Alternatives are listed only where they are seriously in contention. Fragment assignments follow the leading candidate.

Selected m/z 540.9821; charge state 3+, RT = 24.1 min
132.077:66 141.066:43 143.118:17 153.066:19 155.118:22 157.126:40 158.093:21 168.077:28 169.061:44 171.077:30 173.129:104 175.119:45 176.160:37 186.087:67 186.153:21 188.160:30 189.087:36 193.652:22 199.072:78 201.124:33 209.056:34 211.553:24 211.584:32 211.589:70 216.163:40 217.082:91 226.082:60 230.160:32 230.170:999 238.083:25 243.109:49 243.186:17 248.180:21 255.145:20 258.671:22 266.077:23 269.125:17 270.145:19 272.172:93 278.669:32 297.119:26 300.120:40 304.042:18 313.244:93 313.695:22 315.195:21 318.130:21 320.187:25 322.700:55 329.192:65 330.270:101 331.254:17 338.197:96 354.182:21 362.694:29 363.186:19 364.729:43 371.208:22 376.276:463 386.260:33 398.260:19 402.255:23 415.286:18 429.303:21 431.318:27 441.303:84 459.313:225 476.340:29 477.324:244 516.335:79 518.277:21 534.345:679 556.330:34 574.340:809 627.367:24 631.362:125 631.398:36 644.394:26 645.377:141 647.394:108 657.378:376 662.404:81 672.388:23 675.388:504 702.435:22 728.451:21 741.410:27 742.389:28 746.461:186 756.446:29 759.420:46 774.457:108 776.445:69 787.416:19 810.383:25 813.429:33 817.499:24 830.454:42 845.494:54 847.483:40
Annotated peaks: y1 +K(+229.16) = 376.28, y2 +T = 477.32, y3 +G = 534.35, y4 +Q = 662.40, y5 +N = 776.45, y6 +A = 847.48, b2 +K(+229.16)T = 459.31, b2^2 = 230.16, b3 +D = 574.34, b4 +T = 675.39, b4^2 = 338.20, b5 +V = 774.46, b6 +A = 845.49, y3-18 = 516.34, y3-18^2 = 258.67, y4-18 = 644.39, y4-17 = 645.38, y4-18^2 = 322.70, y5-17 = 759.42, y6-17 = 830.45, b2-18 = 441.30, b3-18 = 556.33, b3-18^2 = 278.67, b4-18 = 657.38, b4-18^2 = 329.19, b5-18 = 756.45, a1 = 330.27, a2 = 431.32, a4 = 647.39, a5 = 746.46, a6 = 817.50, internal AN-28 = 158.09, internal TV-28 = 173.13, internal AN = 186.09, internal TD-28 = 189.09, internal TD-18 = 199.07, internal TV = 201.12, internal TD = 217.08, internal NQ = 243.11, internal TDT-18 = 300.12, internal TDT = 318.13, whole tag = 230.17
Rank 1: K(+229.16)TDTVANQGTK(+229.16)
Conf.: 0.98
Mods: a TMT 6/10/11-plex tag on K1 and a TMT 6/10/11-plex tag on K11; Formula: C63[13C]8H123N17[15N]2O23; Mass error: -0.2 ppm; Share of listed intensity explained: 77%; Cleavages seen: 9 of 10; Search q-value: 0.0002; From protein: Ribosome-binding protein 1 (Rrbp1, Q99PL5); Residues: 742-752

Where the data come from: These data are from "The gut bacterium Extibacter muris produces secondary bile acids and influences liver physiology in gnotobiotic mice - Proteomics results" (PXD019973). This one is from Mus musculus. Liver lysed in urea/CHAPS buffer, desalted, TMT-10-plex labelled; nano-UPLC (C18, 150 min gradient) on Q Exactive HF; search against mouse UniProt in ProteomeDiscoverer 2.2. The sample: material: liver. The sample was digested using trypsin. What were the spectra measured on? Q Exactive HF.